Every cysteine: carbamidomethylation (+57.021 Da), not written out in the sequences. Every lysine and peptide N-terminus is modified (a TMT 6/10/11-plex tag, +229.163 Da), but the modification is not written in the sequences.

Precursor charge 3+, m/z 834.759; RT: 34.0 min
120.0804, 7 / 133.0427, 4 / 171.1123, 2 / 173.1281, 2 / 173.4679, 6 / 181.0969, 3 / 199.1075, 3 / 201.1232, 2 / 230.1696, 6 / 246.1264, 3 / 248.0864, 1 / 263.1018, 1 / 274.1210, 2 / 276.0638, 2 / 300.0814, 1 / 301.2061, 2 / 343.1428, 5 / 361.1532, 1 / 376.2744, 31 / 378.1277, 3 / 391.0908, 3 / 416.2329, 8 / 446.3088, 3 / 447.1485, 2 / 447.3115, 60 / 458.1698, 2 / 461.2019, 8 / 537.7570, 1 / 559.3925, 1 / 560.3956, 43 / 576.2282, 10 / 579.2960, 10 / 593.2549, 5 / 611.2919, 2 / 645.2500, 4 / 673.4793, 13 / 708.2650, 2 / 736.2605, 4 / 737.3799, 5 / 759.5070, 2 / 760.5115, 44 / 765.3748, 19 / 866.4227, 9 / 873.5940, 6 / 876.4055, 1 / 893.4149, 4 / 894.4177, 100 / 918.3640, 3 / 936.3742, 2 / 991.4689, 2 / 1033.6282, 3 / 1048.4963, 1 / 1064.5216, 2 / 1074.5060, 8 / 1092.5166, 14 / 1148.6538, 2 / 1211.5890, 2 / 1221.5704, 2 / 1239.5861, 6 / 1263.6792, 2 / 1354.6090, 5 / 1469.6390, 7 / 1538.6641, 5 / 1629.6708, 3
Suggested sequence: ADYWEPTFDDCISLLAK (confidence 0.99)
Modifications: only the fixed ones
Peak identities:
120.0804, 7 (immonium F) / 133.0427, 4 (immonium C(cam)) / 171.1123, 2 (internal PT-CO) / 173.1281, 2 (internal IS-CO) / 173.4679, 6 (?) / 181.0969, 3 (internal PT-H2O) / 199.1075, 3 (internal PT) / 201.1232, 2 (internal IS) / 230.1696, 6 (intact tag) / 246.1264, 3 (internal CI-CO) / 248.0864, 1 (?) / 263.1018, 1 (internal FD) / 274.1210, 2 (internal CI) / 276.0638, 2 (internal DC) / 300.0814, 1 (?) / 301.2061, 2 (b1) / 343.1428, 5 (internal CIS-H2O) / 361.1532, 1 (internal CIS) / 376.2744, 31 (y1) / 378.1277, 3 (internal FDD) / 391.0908, 3 (internal DDC) / 416.2329, 8 (b2) / 446.3088, 3 (?) / 447.1485, 2 (?) / 447.3115, 60 (y2) / 458.1698, 2 (?) / 461.2019, 8 (internal PTFD) / 537.7570, 1 (?) / 559.3925, 1 (?) / 560.3956, 43 (y3) / 576.2282, 10 (internal PTFDD) / 579.2960, 10 (b3) / 593.2549, 5 (?) / 611.2919, 2 (?) / 645.2500, 4 (?) / 673.4793, 13 (y4) / 708.2650, 2 (?) / 736.2605, 4 (internal PTFDDC) / 737.3799, 5 (a4) / 759.5070, 2 (?) / 760.5115, 44 (y5) / 765.3748, 19 (b4) / 866.4227, 9 (a5) / 873.5940, 6 (y6) / 876.4055, 1 (b5-H2O) / 893.4149, 4 (?) / 894.4177, 100 (b5) / 918.3640, 3 (?) / 936.3742, 2 (?) / 991.4689, 2 (b6) / 1033.6282, 3 (y7) / 1048.4963, 1 (?) / 1064.5216, 2 (a7) / 1074.5060, 8 (b7-H2O) / 1092.5166, 14 (b7) / 1148.6538, 2 (y8) / 1211.5890, 2 (a8) / 1221.5704, 2 (b8-H2O) / 1239.5861, 6 (b8) / 1263.6792, 2 (y9) / 1354.6090, 5 (b9) / 1469.6390, 7 (b10) / 1538.6641, 5 (?) / 1629.6708, 3 (b11)

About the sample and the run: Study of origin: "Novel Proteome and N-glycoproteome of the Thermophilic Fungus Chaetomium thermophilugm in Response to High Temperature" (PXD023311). This one is from Thermochaetoides thermophila. Conditions of this sample: strain: CGMCC 3.17990; material: mycelium; medium: CCM medium; time: 3 days growth; temperature: 30, 50 and 55 °C mixed in one TMT set; fraction: 17. Protease used: trypsin. The spectra come from Q Exactive Plus, and fragmentation was by HCD.